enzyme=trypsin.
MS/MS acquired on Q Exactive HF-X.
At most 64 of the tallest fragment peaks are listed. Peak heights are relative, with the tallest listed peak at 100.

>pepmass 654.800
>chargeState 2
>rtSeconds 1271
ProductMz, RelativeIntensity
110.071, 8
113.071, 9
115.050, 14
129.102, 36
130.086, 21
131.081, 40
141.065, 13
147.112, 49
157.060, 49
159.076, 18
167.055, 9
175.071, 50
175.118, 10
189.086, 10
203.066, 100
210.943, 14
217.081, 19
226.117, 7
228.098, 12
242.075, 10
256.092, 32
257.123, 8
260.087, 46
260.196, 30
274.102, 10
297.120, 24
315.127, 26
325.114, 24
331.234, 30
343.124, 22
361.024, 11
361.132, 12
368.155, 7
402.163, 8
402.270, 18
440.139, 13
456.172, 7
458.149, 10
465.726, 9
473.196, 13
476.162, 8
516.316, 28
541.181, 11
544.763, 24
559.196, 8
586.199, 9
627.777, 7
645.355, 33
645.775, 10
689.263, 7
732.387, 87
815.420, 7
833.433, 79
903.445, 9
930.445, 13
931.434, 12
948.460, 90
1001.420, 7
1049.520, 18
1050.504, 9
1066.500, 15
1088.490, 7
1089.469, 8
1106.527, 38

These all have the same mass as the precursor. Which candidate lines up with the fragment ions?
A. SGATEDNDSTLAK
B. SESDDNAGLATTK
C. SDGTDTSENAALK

C - SDGTDTSENAALK.

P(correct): 99%
Labelled peaks: y1-H2O at 129.102, y1-NH3 at 130.086, internal GT-CO at 131.081, internal GT-H2O at 141.065, y1 at 147.112, internal GT at 159.076, a2 at 175.071, internal TS at 189.086, b2 at 203.066, internal TD at 217.081, b3-H2O at 242.075, internal DGT-H2O at 256.092, internal NAA at 257.123, b3 at 260.087, y2 at 260.196, internal DGT at 274.102, internal ENA-H2O at 297.120, internal ENA at 315.127, y3 at 331.234, b4-H2O at 343.124, b4 at 361.132, internal SENA at 402.163, y4 at 402.270, b5-H2O at 458.149, y9-H2O^2 at 465.726, b5 at 476.162, y5 at 516.316, y11-H2O^2 at 544.763, b6-H2O at 559.196, y6 at 645.355, y7 at 732.387, y8-H2O at 815.420, y8 at 833.433, y9-H2O at 930.445, y9-NH3 at 931.434, y9 at 948.460, y11 at 1106.527